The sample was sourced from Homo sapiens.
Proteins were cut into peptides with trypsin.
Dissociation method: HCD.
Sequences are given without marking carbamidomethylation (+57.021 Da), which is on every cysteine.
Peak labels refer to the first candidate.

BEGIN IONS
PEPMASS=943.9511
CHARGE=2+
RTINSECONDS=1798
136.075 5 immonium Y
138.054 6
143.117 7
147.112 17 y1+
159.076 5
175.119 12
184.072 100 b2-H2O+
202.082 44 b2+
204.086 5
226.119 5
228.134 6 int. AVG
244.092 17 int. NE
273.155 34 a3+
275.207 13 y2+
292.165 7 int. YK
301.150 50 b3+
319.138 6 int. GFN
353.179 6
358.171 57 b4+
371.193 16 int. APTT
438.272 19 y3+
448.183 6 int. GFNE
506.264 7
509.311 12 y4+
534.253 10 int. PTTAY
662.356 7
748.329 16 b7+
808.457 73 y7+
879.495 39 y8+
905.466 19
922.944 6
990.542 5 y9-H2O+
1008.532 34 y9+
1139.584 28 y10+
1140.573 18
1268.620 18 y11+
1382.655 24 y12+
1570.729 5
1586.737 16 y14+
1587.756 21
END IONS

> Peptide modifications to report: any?
Yes, the following: carbamylation on the N-terminus.

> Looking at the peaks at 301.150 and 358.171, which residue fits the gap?
It works out to 57.021, which fits glycine (G) (residue mass 57.021).

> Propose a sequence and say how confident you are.
(carb)-SAVGFNEMEAPTTAYKK
Conf.: secure, 99%

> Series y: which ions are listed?
y1, y2, y3, y4, y7, y8, y9, y10, y11, y12 and y14.

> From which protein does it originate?
Hematopoietic lineage cell-specific protein (HCLS1, P14317), residues 208 to 224.

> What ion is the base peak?
m/z 184.072 = b2-H2O+; the first 2 residues (SA), charge 1+ after loss of water.

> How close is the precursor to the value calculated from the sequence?
m/z (calc) = 943.9513; error = -0.2 ppm.